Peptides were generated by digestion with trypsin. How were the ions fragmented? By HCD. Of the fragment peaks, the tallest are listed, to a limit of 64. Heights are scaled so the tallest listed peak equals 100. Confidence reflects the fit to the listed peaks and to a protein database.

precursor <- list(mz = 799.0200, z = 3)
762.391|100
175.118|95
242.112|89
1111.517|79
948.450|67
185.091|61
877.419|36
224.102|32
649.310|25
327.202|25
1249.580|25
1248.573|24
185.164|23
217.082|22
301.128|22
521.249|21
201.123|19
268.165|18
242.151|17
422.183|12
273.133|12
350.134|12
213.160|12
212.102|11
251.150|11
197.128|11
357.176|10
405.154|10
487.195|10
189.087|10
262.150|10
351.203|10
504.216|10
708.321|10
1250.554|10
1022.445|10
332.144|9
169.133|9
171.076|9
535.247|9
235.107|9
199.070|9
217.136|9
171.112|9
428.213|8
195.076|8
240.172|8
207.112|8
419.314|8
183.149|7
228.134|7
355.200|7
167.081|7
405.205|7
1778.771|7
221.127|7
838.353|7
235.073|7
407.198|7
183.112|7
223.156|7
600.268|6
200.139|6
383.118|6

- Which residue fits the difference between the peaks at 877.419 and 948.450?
  The spacing comes out at 71.031. That corresponds to alanine (A), residue mass 71.037.

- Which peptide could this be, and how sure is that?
  #1 SPGLM(+15.99)SEDSNLHYADIQVC(+57.02)SR (0.90)

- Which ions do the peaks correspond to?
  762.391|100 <y6>
175.118|95 <y1>
242.112|89 <b3>
1111.517|79 <y9>
948.450|67 <y8>
185.091|61 <b2>
877.419|36 <y7>
224.102|32 <b3-H2O>
649.310|25 <y5>
327.202|25 <a4>
1249.580|25 <y10 isotope>
1248.573|24 <y10>
185.164|23 <?>
217.082|22 <int. SE>
301.128|22 <int. HY>
521.249|21 <y4>
201.123|19 <?>
268.165|18 <int. PGL>
242.151|17 <int. IQ>
422.183|12 <y3>
273.133|12 <int. HY-CO>
350.134|12 <int. YAD>
213.160|12 <?>
212.102|11 <?>
251.150|11 <int. LH>
197.128|11 <?>
357.176|10 <int. DIQ>
405.154|10 <y3-NH3>
487.195|10 <int. HYAD>
189.087|10 <int. SE-CO>
262.150|10 <y2>
351.203|10 <?>
504.216|10 <y4-NH3>
708.321|10 <?>
1250.554|10 <?>
1022.445|10 <?>
332.144|9 <?>
169.133|9 <?>
171.076|9 <?>
535.247|9 <?>
235.107|9 <int. YA>
199.070|9 <int. SE-H2O>
217.136|9 <?>
171.112|9 <int. GL>
428.213|8 <int. ADIQ>
195.076|8 <?>
240.172|8 <?>
207.112|8 <int. YA-CO>
419.314|8 <?>
183.149|7 <?>
228.134|7 <int. NL>
355.200|7 <b4>
167.081|7 <b2-H2O>
405.205|7 <?>
1778.771|7 <?>
221.127|7 <?>
838.353|7 <?>
235.073|7 <int. M(+15.99)S>
407.198|7 <?>
183.112|7 <?>
223.156|7 <int. LH-CO>
600.268|6 <?>
200.139|6 <int. NL-CO>
383.118|6 <?>

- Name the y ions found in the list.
  y1, y2, y3, y4, y5, y6, y7, y8, y9 and y10.

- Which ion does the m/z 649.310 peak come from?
  m/z 649.310 is labelled y5, which refers to the last 5 residues (QVCSR), charge 1+.

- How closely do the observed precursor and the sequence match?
  By calculation the m/z is 799.0266, which means an error of -8.3 ppm.